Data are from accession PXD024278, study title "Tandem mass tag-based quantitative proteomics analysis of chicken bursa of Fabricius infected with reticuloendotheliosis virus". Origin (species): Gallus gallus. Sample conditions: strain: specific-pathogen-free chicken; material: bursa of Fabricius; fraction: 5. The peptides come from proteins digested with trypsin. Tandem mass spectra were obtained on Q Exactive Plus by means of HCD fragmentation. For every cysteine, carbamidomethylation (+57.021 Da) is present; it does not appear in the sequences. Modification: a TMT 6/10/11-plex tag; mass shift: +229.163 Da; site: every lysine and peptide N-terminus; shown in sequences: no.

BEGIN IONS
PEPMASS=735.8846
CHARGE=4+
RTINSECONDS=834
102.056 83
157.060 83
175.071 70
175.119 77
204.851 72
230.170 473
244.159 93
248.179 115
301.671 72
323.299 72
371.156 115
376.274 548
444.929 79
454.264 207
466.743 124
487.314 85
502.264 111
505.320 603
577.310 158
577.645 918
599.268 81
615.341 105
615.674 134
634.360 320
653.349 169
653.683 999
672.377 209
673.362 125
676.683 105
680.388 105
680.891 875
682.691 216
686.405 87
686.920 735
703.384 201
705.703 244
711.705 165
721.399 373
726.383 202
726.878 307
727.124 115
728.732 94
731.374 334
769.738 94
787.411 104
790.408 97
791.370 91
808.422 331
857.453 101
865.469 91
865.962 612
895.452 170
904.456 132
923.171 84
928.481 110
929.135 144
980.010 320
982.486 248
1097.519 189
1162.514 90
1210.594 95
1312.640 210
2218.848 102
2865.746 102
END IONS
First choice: RSEVCAAKPGTDLN[Deamidated]SSSSEEK
Estimated confidence: 0.99
Elemental formula: C113[13C]12H209N30[15N]3O45S
Calculated mass: 2939.5115 Da
Share of listed intensity explained: 71%
Protein: Protein scribble homolog (SCRIB, A0A8V0XTC7)
Position in protein: 491-511
Organism: Gallus gallus
Observed mass: 2939.509 Da
Order not shown by the fragments: R1-E3, V4-A6, P9-D12
Ion assignments: 102.056 (imm. E) | 157.060 (internal SS-H2O) | 175.071 (internal SS) | 230.170 (cleaved tag) | 244.159 (y(2)-H2O^2+) | 301.671 (b(3)^2+) | 371.156 (internal PGTD) | 376.274 (y(1)) | 454.264 (b(8)^3+) | 466.743 (b(6)^2+) | 487.314 (y(2)-H2O) | 502.264 (b(7)^2+) | 505.320 (y(2)) | 577.645 (b(12)^3+) | 599.268 (internal PGTDLN[Deamidated]) | 615.341 (b(13)^3+) | 615.674 (b(13)^3+ 13C) | 634.360 (y(3)) | 653.683 (b(14)^3+) | 672.377 (b(8)-NH3^2+) | 680.891 (b(8)^2+) | 682.691 (b(15)^3+) | 703.384 (y(4)-H2O) | 711.705 (b(16)^3+) | 721.399 (y(4)) | 731.374 (parent-H2O^4+) | 769.738 (b(18)^3+) | 790.408 (y(5)-H2O) | 808.422 (y(5)) | 857.453 (b(12)-NH3^2+) | 865.962 (b(12)^2+) | 895.452 (y(6)) | 980.010 (b(14)^2+) | 982.486 (y(7)) | 1097.519 (y(8)) | 1210.594 (y(9))